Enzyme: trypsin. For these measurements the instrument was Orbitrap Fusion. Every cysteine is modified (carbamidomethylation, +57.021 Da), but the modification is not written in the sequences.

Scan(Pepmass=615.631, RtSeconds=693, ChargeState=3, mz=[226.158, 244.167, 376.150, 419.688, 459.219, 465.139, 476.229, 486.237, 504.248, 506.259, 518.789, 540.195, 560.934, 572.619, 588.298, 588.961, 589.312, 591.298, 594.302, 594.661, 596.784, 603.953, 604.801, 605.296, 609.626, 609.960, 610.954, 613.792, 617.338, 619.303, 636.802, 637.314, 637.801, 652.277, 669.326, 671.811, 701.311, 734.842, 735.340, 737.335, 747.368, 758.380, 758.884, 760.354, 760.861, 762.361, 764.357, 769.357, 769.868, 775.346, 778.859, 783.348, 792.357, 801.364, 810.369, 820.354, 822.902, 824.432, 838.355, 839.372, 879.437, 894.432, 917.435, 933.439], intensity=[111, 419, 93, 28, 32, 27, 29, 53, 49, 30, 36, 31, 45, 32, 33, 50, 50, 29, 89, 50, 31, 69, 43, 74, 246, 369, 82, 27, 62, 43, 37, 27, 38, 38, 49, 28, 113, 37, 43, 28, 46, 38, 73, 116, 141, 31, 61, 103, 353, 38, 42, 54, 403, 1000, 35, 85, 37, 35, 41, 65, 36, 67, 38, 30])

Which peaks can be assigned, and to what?
244.167 y2 | 619.303 y5 | 894.432 y7 | 758.380 y12²⁺ | 822.902 y13²⁺ | 572.619 y14³⁺ | 701.311 b6 | 838.355 b7 | 419.688 b7²⁺ | 476.229 b8²⁺ | 613.792 b10²⁺ | 801.364 b13²⁺ | 504.248 y4-H2O | 820.354 b7-H2O | 933.439 b8-H2O | 604.801 b10-H2O²⁺ | 734.842 b12-H2O²⁺ | 735.340 b12-NH3²⁺ | 792.357 b13-H2O²⁺ | 810.369 a7 | 609.626 precursor-H2O³⁺ | 609.960 precursor-NH3³⁺ | 376.150 int PYD

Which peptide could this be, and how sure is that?
EAEKENHLM(ox)KPYDPK [confident, 99%]